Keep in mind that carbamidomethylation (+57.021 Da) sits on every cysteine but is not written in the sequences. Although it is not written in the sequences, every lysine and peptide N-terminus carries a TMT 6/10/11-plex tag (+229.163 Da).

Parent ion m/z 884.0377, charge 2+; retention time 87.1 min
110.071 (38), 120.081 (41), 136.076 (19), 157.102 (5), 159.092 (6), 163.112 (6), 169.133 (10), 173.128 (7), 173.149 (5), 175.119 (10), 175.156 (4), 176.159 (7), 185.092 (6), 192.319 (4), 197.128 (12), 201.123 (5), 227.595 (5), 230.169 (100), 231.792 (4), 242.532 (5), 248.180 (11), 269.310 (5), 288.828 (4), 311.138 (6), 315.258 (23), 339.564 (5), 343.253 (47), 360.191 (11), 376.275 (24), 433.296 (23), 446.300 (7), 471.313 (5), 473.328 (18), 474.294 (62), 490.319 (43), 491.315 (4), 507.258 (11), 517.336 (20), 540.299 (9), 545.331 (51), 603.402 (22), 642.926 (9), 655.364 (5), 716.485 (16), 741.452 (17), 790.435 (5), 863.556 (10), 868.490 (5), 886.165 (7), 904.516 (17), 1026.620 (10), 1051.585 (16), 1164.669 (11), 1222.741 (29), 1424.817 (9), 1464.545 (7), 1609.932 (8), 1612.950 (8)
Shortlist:
- IMAPVYFILGGK	0.99
Mods: only the fixed ones
Chemical formula: C80[13C]8H141N15[15N]2O18S
Theoretical neutral mass: 1766.0570 Da
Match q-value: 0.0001
Protein: Acid ceramidase (Asah1, Q9WV54)
Position in protein: 274-285
Order taken from the database: P4-V5
What each peak is: 230.169 is intact tag, 474.294 is b2, 545.331 is b3, 343.253 is b1, 490.319 is y3, 120.081 is imm F, 1222.741 is y9, 376.275 is y1, 433.296 is y2, 315.258 is a1, 603.402 is y4, 517.336 is a3, 136.076 is imm Y, 741.452 is b5, 904.516 is b6, 716.485 is y5, 1051.585 is b7, 197.128 is int PV, 360.191 is int PVY, 1164.669 is b8, 507.258 is int PVYF, 863.556 is y6, 169.133 is int PV-CO, 1026.620 is y7, 1424.817 is y11, 446.300 is a2, 311.138 is int YF

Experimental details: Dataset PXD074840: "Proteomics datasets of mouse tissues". The sample is from Mus musculus. Cleavage enzyme: trypsin. Mass spectrometer: Orbitrap Exploris 240. Fragmentation method: HCD.